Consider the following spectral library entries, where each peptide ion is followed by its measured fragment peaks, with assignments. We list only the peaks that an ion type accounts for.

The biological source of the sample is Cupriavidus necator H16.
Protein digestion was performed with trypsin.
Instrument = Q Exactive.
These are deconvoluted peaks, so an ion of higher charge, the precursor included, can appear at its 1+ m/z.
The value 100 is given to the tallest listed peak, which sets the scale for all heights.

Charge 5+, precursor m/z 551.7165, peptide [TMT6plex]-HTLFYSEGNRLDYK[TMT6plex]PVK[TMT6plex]
110.072=33 immonium H
120.082=68 immonium F
136.076=55 immonium Y
184.119=8 b1^2+
225.638=11 b2-H2O^2+
230.171=37 tag ion
234.643=16 b2^2+
339.235=5 a1
367.231=31 b1
376.277=16 y1
440.284=4 a2
450.268=18 b2-H2O
468.278=40 b2
553.368=28 a3
563.352=16 b3-H2O
572.399=25 y3
581.363=36 b3
700.436=8 a4
728.432=16 b4
929.657=4 y4
1092.721=41 y5
1207.750=7 y6
1320.831=7 y7
1630.971=5 y10-NH3
1648.000=32 y10
1777.041=18 y11
1846.056=5 y12-H2O
1864.074=100 y12
2009.117=7 y13-H2O
2027.137=93 y13
2157.191=3 y14-NH3
2174.204=70 y14
2287.288=4 y15
Match confidence: very high, 99%

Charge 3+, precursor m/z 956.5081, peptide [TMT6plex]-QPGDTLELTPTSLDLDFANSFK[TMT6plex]
101.072=8 immonium Q
102.056=16 immonium E
120.082=35 immonium F
155.082=7 PG internal
171.114=19 TP-CO internal
181.098=13 TP-H2O internal
197.130=9 TL-H2O internal
199.109=20 TP internal
201.125=10 SL internal
215.141=14 TL internal
229.120=14 LD internal
230.172=86 tag ion
243.136=8 LE internal
268.131=23 PTS-H2O internal
270.110=6 PGD internal
286.142=12 PTS internal
316.152=7 SLD internal
330.236=12 a1
344.147=6 DLD internal
358.231=82 b1
376.278=77 y1
514.253=35 PTSLD internal
523.347=32 y2
610.379=32 y3
613.285=16 PGDTLE internal
627.332=41 b4
707.396=7 y4-NH3
710.367=12 b5-H2O
724.424=48 y4
728.380=57 b5
778.428=11 y5-NH3
795.460=38 y5
841.465=37 b6
942.526=46 y6
970.508=100 b7
1057.553=21 y7
1083.592=33 b8
1166.620=15 b9-H2O
1170.631=8 y8
1184.640=79 b9
Match confidence: very high, 99%

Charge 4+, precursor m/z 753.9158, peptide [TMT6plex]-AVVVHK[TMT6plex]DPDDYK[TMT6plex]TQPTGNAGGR
110.072=6 immonium H
112.088=3 immonium R-NH3
158.094=4 y1-NH3
175.120=13 y1
230.171=37 tag ion
273.214=3 a1
301.209=10 b1
372.281=3 a2
400.277=12 b2
499.346=14 b3
598.415=14 b4
709.420=3 VHK[TMT6plex]D internal
729.365=21 y8
857.418=3 y9
958.471=6 y10
1064.740=3 a6
1092.731=7 b6
1207.760=100 b7
1315.730=3 y11
1419.842=14 b9
1478.796=40 y12
1534.868=19 b10
1593.822=21 y13
1805.902=75 y15
1920.929=5 y16
2055.190=3 b12
2278.192=4 y17
2284.295=15 b14
2415.251=7 y18
Match confidence: very high, 99%

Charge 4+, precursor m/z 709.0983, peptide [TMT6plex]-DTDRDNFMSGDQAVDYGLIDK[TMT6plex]
101.072=13 immonium Q
104.054=12 immonium M
112.088=6 immonium R-NH3
120.082=24 immonium F
136.077=76 immonium Y
143.119=14 AV-CO internal
171.114=9 AV internal
230.172=54 tag ion
251.104=12 DY-CO internal
279.099=7 DY internal
336.121=6 DYG internal
345.199=10 b1
376.278=80 y1
491.305=93 y2
561.274=7 b3
604.389=68 y3
717.473=9 y4
774.497=22 y5
832.405=7 b5
1052.589=7 y7
1093.517=9 b7
1196.564=7 a8
1224.557=20 b8
1311.587=9 b9
1368.610=9 b10
1465.620=8 b11-H2O
1483.636=99 b11
1583.698=12 a12
1593.680=7 b12-H2O
1611.694=82 b12
1654.730=10 a13
1682.732=80 b13
1753.807=6 a14
1781.798=18 b14
1896.827=100 b15
2116.912=31 b17
Match confidence: very high, 99%

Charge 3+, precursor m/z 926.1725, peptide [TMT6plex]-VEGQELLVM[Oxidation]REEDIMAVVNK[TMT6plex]
101.072=2 immonium Q
230.171=48 tag ion
301.245=9 a1
329.239=9 b1
376.277=16 y1
430.288=4 a2
458.283=10 b2
490.321=9 y2
589.389=12 y3
643.364=2 b4
688.458=4 y4
759.494=6 y5
772.405=8 b5
878.448=4 b13-H2O^2+
885.489=9 b6
887.447=2 b13^2+
890.537=3 y6
998.575=8 b7
1003.615=7 y7
1094.571=3 b17^2+
1097.640=6 b8
1709.897=9 b13-CH4SO
1954.023=4 b15-CH4SO
2124.114=4 b17-CH4SO
2776.506=100 prec
Match confidence: very high, 98%